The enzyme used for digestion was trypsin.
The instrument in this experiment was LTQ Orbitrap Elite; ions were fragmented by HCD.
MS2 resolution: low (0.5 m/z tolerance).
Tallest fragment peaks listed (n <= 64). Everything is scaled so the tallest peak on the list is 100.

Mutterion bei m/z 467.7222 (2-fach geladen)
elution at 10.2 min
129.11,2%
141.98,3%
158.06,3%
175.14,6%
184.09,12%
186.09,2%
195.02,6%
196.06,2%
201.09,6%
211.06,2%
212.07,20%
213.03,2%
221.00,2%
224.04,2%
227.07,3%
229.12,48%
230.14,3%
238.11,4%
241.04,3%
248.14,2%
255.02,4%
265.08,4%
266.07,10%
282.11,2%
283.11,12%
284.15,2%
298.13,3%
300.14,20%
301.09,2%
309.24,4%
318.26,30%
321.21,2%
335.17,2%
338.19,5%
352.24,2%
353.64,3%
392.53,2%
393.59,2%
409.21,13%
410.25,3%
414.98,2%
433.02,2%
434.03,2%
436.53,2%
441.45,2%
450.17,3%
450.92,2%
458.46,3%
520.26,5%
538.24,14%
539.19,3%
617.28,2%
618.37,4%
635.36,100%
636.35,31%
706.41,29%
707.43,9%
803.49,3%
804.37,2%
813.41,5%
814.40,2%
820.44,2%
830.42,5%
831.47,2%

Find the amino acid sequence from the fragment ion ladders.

For precursor m/z 467.7222 and charge 2+: neutral mass 933.430 Da.

y ions, from the C-terminus, starting at water plus a proton (19.018):
y1 175.14: +156.12 = R
y2 338.19: +163.05 = Y
y3 409.21: +71.02 = A
y4 538.24: +129.03 = E
y5 635.36: +97.12 = P
y6 706.41: +71.05 = A
Interval from the last y ion to the full peptide (MH+): 228.03 = a gap that may be D + L/I, or E + V, or M + P, or N + N (this step gives no order)

Here is the b series, read from the N-terminus and starting from a proton (1.007):
b2 229.12: +228.11 = a gap that may be D + L/I, or E + V, or M + P, or N + N (this step gives no order)
b3 300.14: +71.02 = A

Partial sequence: {228.11}APEAYR.

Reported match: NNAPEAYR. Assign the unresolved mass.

Gap 228.11 -> NN (228.086)
Calculated mass 933.430 Da; observed 933.430 Da.

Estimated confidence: 0.99
Peak annotations:
mz,ion
175.14,y1
338.19,y2
409.21,y3
538.24,y4
635.36,y5
318.26,y5^2+
706.41,y6
229.12,b2
300.14,b3
158.06,y1-NH3
520.26,y4-H2O
617.28,y5-H2O
618.37,y5-NH3
212.07,b2-NH3
283.11,b3-NH3
201.09,a2
410.25,y3 13C
539.19,y4 13C
636.35,y5 13C
707.43,y6 13C